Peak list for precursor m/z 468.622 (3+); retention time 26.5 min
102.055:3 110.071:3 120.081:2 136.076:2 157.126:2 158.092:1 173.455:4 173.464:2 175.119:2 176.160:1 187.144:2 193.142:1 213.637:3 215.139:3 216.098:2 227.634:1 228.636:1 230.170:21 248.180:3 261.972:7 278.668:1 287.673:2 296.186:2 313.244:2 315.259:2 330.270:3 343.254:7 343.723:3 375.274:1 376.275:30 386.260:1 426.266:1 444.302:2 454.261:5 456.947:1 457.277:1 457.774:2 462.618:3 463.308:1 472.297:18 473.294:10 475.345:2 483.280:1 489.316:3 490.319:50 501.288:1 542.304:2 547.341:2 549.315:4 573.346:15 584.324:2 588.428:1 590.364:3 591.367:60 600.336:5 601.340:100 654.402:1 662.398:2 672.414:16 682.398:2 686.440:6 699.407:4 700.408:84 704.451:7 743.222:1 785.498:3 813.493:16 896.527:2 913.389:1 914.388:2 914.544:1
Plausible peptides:
#1 (tmt)-LEEVLTNK(tmt), probability 99%
Mods: a TMT 6/10/11-plex tag on the N-terminus and a TMT 6/10/11-plex tag on K8; Formula: C57[13C]8H112N12[15N]2O19; Monoisotopic mass: 1402.8437 Da; Share of listed intensity explained: 84%; Cleavages seen: 7 of 7; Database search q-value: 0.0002; Source protein: Glutathione S-transferase omega-1 (GSTO1, P78417); Species: Homo sapiens; Observed mass: 1402.844 Da; Order taken from the database: none
Interpreted peaks: 376.275 (y(1)+ +K(tmt)); 490.319 (y(2)+ +N); 591.367 (y(3)+ +T); 296.186 (y(3)++); 704.451 (y(4)+ +L); 343.254 (b(1)+ +(tmt)-L); 472.297 (b(2)+ +E); 601.340 (b(3)+ +E); 700.408 (b(4)+ +V); 813.493 (b(5)+ +L); 914.544 (b(6)+ +T); 473.294 (y(2)-NH3+); 287.673 (y(3)-NH3++); 686.440 (y(4)-H2O+); 343.723 (y(4)-H2O++); 682.398 (b(4)-H2O+); 896.527 (b(6)-H2O+); 315.259 (a(1)+); 444.302 (a(2)+); 573.346 (a(3)+); 672.414 (a(4)+); 785.498 (a(5)+); 462.618 (precursor-H2O+++); 187.144 (LT-CO internal); 215.139 (LT internal); 216.098 (TN internal); 102.055 (imm. E); 230.170 (intact tag)

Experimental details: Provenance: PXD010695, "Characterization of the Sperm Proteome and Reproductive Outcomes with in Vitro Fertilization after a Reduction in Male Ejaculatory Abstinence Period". Species: Homo sapiens. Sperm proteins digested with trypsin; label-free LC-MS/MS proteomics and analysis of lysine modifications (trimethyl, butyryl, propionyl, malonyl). Sample conditions: material: sperm from semen; clinical group: normal. The protein sample was treated with trypsin for digestion. The instrument in this experiment was Orbitrap Fusion; ions were fragmented by HCD.